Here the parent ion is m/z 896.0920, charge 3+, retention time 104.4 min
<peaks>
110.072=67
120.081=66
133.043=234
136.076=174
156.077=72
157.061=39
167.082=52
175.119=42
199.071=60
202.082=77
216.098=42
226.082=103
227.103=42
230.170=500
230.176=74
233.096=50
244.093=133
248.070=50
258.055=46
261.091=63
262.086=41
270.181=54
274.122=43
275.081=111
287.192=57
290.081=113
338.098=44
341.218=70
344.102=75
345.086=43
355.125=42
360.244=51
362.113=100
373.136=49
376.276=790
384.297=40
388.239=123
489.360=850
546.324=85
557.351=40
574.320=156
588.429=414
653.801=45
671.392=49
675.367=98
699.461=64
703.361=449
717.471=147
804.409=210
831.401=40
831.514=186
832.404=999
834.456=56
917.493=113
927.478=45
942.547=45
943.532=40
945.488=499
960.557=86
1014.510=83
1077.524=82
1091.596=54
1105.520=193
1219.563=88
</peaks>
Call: (+229.16)-GTWEELC(+57.02)NSC(+57.02)EMENEVLK(+229.16) [0.99]
Intensity explained: 86%
Bond coverage: 15 of 17
Precursor neutral mass: 2685.254 Da
Stretches of unproven order: S9-E11
Assignments: 133.043: imm. C(cam), 202.082: NS internal, 216.098: EN-28 internal, 226.082: EN-18 internal, 230.170: intact tag, 233.096: EM-28 internal, 244.093: EN internal, 248.070: SC(+57.02) internal, 261.091: EM internal, 262.086: C(+57.02)E-28 internal, 274.122: LC(+57.02) internal, 275.081: C(+57.02)N internal, 287.192: b(1), 290.081: C(+57.02)E internal, 344.102: C(+57.02)NS-18 internal, 355.125: ENE-18 internal, 360.244: a(2), 362.113: C(+57.02)NS internal, 373.136: ENE internal, 376.276: y(1), 388.239: b(2), 489.360: y(2), 546.324: a(3), 574.320: b(3), 588.429: y(3), 675.367: a(4), 699.461: y(4)-18, 703.361: b(4), 717.471: y(4), 804.409: a(5), 831.514: y(5), 832.404: b(5), 917.493: a(6), 927.478: b(6)-18, 942.547: y(6)-18, 943.532: y(6)-17, 945.488: b(6), 960.557: y(6), 1077.524: a(7), 1091.596: y(7), 1105.520: b(7), 1219.563: b(8)

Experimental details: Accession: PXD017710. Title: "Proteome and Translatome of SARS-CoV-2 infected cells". Taxon: Homo sapiens. Sample details: run type: fraction series; material: cells; fraction: 3. Cleaved with trypsin. Mass spectrometer Q Exactive HF, fragmentation HCD.